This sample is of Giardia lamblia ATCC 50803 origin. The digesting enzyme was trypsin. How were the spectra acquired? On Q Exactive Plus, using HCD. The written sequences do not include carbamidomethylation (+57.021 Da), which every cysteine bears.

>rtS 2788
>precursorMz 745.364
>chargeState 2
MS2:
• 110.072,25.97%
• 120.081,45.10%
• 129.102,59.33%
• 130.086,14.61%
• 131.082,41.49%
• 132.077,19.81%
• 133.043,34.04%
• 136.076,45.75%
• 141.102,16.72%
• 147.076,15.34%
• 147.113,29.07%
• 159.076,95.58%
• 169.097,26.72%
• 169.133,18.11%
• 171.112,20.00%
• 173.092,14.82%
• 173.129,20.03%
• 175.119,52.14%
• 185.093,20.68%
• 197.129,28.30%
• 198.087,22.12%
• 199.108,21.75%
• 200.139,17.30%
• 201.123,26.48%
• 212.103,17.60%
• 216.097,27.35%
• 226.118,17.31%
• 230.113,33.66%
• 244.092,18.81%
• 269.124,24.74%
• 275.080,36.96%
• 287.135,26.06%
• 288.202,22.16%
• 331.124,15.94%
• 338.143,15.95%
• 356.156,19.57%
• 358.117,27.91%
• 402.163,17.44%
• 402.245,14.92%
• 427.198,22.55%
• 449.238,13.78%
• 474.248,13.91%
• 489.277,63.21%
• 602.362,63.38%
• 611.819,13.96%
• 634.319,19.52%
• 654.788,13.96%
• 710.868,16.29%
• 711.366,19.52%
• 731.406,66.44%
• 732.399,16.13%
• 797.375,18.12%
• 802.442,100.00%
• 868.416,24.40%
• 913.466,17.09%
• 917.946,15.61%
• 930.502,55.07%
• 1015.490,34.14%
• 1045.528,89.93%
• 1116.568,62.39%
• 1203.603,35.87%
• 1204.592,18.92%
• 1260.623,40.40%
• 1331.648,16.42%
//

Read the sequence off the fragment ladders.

The precursor appears at m/z 745.364 with charge 2+; its neutral mass is 1488.713 Da.

Beginning at water plus a proton (19.018), read the y ions from the C-terminus:
y1 175.119: +156.101 = R
y2 288.202: +113.083 = L/I
y3 402.245: +114.043 = N
y4 489.277: +87.032 = S
y5 602.362: +113.085 = L/I
y6 731.406: +129.044 = E
y7 802.442: +71.036 = A
y8 930.502: +128.060 = Q
y9 1045.528: +115.026 = D
y10 1116.568: +71.040 = A
y11 1203.603: +87.035 = S
y12 1260.623: +57.020 = G
y13 1331.648: +71.025 = A
What is left from the last y ion to MH+: 158.07 = maybe A + S, or G + T; order not shown

The b-ion series, read from the N-terminus, with a start of 1.007 (one proton):
b2 159.076: +158.069 = maybe A + S, or G + T; order not shown
b3 230.113: +71.037 = A
b4 287.135: +57.022 = G

So far the sequence reads [gap 158.069]AGSADQAELSNLR, with masses in place of the unread parts. Each L may be isoleucine.

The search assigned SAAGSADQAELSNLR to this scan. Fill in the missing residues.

SA accounts for the 158.069 gap (calc. 158.069).
The peptide's calculated mass is 1488.717 Da.

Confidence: 99%
Peaks accounted for: 802.44 is y7; 159.08 is b2; 1045.53 is y9; 731.41 is y6; 602.36 is y5; 489.28 is y4; 1116.57 is y10; 930.50 is y8; 175.12 is y1; 131.08 is a2; 1260.62 is y12; 1203.60 is y11; 230.11 is b3; 216.10 is int. AGS; 201.12 is int. LS; 287.14 is b4; 269.12 is b4-H2O; 427.20 is b6-H2O; 288.20 is y2; 198.09 is int. AGS-H2O; 173.13 is int. LS-CO; 356.16 is b5-H2O; 244.09 is int. DQ; 212.10 is b3-H2O; 402.16 is int. SADQ; 913.47 is y8-NH3; 1331.65 is y13; 331.12 is int. GSAD; 402.25 is y3